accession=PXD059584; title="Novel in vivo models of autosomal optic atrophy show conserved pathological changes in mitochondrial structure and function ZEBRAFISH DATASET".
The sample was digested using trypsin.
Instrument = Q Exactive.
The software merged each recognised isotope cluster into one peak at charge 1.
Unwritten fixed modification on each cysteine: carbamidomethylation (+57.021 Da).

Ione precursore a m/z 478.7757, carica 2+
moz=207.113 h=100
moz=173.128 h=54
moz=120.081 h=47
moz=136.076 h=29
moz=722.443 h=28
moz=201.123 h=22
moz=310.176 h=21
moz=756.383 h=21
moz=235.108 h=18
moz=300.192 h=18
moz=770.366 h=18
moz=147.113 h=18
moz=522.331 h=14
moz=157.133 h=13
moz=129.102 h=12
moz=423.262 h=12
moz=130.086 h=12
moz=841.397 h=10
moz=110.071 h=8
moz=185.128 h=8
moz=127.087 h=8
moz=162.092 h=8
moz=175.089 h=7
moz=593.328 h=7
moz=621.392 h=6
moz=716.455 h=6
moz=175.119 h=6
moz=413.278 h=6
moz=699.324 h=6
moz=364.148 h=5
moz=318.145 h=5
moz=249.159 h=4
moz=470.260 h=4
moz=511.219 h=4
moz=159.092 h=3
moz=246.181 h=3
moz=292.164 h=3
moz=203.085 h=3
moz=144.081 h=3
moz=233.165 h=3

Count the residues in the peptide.
8 residues long.

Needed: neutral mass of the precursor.
The neutral mass is 955.537 Da, from (m/z − 1.00728) × 2.

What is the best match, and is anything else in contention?
SFTVVLYK (99%)

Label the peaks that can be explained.
mz,ion
147.11,y1
310.18,y2
423.26,y3
522.33,y4
621.39,y5
722.44,y6
235.11,b2
129.10,y1-H2O
130.09,y1-NH3
292.16,y2-H2O
318.15,b3-H2O
207.11,a2
470.26,p-NH3 2+
173.13,internal-TV-CO
201.12,internal-TV
300.19,internal-TVV
413.28,internal-TVVL
120.08,Imm-F
136.08,Imm-Y

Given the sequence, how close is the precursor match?
The calculated m/z equals 478.7762; accordingly, the error equals -1.1 ppm.

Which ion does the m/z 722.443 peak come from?
The peak at m/z 722.443 is y6: the last 6 residues (TVVLYK), charge 1+.

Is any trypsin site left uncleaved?
None were missed.